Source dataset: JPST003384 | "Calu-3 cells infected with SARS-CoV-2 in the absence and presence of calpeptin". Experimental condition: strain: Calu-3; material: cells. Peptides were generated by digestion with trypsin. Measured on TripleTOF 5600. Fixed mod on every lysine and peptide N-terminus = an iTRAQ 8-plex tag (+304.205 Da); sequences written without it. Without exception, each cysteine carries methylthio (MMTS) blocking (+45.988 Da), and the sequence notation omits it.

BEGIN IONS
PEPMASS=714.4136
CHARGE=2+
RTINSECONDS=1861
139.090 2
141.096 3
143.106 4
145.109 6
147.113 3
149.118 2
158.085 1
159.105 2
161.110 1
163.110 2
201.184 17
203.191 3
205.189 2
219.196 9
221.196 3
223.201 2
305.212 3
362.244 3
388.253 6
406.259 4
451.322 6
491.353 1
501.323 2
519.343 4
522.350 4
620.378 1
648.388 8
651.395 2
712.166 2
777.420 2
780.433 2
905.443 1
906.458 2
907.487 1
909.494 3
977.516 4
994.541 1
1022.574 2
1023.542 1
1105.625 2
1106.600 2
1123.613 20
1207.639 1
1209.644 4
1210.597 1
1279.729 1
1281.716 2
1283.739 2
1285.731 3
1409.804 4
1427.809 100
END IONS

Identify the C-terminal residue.
Lysine, i.e. K.

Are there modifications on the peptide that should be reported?
None to report.

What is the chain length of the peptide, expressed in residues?
The peptide has 7 residues.

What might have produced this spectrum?
TLEEEAK
Estimated probability: 0.99

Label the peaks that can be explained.
parent: 1427.809
b3: 648.388
y1: 451.322
b1: 406.259
b2: 519.343
y2: 522.350
b6: 977.516
y5: 909.494
tag ion: 305.212
b4: 777.420
y6: 1022.574
y4: 780.433
b5: 906.458
y3: 651.395
a2: 491.353

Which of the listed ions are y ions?
y1, y2, y3, y4, y5 and y6.

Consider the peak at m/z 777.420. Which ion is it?
m/z 777.420 represents b4, namely the first 4 residues (TLEE), charge 1+.

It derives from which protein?
Myosin-9 (MYH9, P35579), residues 1175 to 1181.

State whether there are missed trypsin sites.
No.